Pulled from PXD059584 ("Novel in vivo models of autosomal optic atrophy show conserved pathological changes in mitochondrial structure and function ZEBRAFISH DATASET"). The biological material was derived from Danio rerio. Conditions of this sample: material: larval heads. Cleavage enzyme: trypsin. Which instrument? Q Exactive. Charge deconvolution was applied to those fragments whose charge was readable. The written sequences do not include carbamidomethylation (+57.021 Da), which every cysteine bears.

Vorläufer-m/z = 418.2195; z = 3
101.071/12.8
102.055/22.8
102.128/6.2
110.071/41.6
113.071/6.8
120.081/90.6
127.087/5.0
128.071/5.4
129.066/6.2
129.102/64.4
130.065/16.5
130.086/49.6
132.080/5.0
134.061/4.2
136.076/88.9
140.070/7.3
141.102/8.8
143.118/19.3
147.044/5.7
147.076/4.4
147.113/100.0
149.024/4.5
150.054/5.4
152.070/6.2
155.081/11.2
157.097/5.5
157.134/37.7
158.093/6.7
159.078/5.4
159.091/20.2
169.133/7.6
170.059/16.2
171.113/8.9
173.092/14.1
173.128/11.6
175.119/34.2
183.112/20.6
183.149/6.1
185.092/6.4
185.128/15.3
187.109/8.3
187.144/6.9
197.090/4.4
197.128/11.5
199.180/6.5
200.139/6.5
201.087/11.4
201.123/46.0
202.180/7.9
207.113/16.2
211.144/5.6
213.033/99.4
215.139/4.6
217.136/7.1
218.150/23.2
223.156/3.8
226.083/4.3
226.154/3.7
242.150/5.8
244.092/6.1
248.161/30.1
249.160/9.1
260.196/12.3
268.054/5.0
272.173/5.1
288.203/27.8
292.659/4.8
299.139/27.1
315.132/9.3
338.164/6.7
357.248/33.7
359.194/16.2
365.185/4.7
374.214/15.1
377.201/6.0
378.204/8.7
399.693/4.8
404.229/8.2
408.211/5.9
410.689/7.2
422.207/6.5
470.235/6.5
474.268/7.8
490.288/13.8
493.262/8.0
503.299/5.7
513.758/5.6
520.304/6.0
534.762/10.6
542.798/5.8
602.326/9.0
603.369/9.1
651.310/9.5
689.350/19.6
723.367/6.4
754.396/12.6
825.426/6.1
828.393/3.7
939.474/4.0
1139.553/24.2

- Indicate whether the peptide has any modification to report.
  No, nothing to report.

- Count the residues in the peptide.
  Residues: 11.

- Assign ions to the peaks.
  - 147.113: y1+
- 129.102: y1-H2O+
- 130.086: y1-NH3+
- 201.123: y2-NH3+
- 110.071: imm H
- 157.134: a2+
- 1139.553: y10+
- 218.150: y2+
- 102.055: imm E
- 159.091: imm W
- 185.128: b2+
- 754.396: y6+
- 534.762: y9++
- 404.229: y3+
- 200.139: y2-H2O+
- 470.235: y8++
- 825.426: y7+
- 503.299: y4+
- 939.474: y8+

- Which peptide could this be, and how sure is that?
  LAENAHNVWAK (99%)

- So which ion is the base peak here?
  m/z: 147.113 | Ion: y1+ | Description: the last residue (K), charge 1+

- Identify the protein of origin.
  Ryanodine receptor 3-like isoform X1 (LOC101884734, A0AC58HPX6), residues 989 to 999; the same sequence is also encoded elsewhere (other genes: 1).